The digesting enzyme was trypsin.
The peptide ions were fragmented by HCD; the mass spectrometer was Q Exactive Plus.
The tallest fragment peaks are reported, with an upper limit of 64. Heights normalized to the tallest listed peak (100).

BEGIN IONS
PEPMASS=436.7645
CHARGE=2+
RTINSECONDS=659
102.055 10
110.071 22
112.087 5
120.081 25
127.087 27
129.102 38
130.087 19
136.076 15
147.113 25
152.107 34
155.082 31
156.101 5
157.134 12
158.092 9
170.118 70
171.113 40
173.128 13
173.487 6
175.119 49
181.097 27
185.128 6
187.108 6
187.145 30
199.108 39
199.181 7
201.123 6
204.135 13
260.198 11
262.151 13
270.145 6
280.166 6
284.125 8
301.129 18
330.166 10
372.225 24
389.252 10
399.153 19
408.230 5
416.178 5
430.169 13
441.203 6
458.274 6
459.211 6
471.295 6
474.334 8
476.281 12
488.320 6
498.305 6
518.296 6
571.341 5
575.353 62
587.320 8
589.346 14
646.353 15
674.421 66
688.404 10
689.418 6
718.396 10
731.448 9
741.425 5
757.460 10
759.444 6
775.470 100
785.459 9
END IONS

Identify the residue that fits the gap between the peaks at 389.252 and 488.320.
Measured gap 99.068 versus residue mass 99.068: a match to valine (V).

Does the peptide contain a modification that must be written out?
Modified: yes (hydroxyisobutyrylation on K6).

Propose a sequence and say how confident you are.
PTVSVK(+86.04)R [90%]

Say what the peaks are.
[(175.119, "y1"), (389.252, "y2"), (488.320, "y3"), (575.353, "y4"), (674.421, "y5"), (775.470, "y6"), (199.108, "b2"), (158.092, "y1-17"), (372.225, "y2-17"), (471.295, "y3-17"), (757.460, "y6-18"), (181.097, "b2-18"), (280.166, "b3-18"), (171.113, "a2"), (112.087, "Imm-R-17")]

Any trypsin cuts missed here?
None were missed.